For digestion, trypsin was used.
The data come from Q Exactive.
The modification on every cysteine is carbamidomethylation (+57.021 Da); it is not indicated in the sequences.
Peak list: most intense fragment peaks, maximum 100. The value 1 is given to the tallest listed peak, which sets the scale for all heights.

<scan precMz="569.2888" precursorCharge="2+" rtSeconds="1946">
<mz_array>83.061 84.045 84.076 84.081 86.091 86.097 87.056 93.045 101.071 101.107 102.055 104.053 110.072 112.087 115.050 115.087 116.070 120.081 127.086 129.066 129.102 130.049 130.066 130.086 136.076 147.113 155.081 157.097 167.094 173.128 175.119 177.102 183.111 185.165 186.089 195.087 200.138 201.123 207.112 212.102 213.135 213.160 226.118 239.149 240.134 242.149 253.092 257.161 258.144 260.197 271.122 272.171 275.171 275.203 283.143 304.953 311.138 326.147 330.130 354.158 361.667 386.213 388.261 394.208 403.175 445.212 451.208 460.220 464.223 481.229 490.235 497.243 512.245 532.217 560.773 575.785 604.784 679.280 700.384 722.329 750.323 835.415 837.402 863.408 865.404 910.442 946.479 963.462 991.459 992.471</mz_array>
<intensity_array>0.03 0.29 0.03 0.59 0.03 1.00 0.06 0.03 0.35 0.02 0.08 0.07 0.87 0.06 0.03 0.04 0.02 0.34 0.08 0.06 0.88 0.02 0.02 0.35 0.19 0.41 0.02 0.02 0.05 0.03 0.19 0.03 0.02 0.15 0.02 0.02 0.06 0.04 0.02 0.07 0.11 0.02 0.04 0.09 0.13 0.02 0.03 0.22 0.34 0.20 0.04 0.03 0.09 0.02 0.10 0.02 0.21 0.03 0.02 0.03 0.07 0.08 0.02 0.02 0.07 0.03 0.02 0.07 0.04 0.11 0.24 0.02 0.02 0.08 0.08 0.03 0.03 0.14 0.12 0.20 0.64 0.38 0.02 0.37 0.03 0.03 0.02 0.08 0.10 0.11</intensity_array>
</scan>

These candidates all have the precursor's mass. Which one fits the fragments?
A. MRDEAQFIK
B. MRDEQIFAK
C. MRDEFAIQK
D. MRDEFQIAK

C, MRDEFAIQK. Matched b and y ions per candidate: 5 for A, 4 for B, 8 for C and 5 for D.

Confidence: very strong, 99%
Assigned peaks: imm(E-H2O) (84.045), imm(K-NH3) (84.081), imm(L/I) (86.097), imm(Q) (101.071), imm(K) (101.107), imm(E) (102.055), imm(M) (104.053), imm(R-NH3) (112.087), imm(F) (120.081), y1-H2O (129.102), y1-NH3 (130.086), y1 (147.113), y2-H2O (257.161), y2-NH3 (258.144), b2-NH3 (271.122), y2 (275.171), b3 (403.175), b4 (532.217), parent-NH3++ (560.773), b5 (679.280), a6 (722.329), b6 (750.323), a7 (835.415), b7 (863.408), b8 (991.459), b8 isotope (992.471)